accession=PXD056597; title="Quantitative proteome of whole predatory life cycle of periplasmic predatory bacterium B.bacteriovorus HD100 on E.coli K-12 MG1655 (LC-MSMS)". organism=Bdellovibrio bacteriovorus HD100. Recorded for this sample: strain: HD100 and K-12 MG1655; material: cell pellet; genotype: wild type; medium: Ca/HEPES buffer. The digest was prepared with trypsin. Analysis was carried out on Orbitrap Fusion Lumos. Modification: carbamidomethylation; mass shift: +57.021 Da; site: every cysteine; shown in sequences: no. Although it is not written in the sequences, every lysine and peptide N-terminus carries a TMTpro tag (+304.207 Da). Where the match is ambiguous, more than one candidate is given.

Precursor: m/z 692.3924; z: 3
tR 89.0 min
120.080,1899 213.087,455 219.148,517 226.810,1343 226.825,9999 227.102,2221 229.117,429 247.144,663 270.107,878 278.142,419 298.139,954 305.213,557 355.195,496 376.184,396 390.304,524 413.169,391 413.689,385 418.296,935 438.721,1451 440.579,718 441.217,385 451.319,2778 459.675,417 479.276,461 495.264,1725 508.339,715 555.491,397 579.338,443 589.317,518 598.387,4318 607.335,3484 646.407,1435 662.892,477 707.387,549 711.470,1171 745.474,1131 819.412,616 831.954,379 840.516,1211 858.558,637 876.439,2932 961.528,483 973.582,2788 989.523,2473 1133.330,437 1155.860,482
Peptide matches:
#1 SSQPDGIFVEIFK (very high, 99%)
Chemical formula: C84[13C]14H153N17[15N]4O27; Theoretical neutral mass: 2074.1596 Da; Precursor mass error: -2.0 ppm; Bond coverage: 9 of 12; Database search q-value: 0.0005; Protein: 3-phosphoshikimate 1-carboxyvinyltransferase (aroA, Q6MHP5); Observed mass: 2074.155 Da; Residues whose order the peaks leave open: S1-S2, P4-D5, F8-V9
Interpreted peaks: 598.387: y2; 607.335: b3; 876.439: b6; 451.319: y1; 989.523: b7; 120.080: F immonium; 840.516: y4; 711.470: y3; 270.107: int PDG; 819.412: b5; 305.213: intact tag; 589.317: b3-H2O; 961.528: a7; 479.276: b2; 579.338: a3; 376.184: int FVE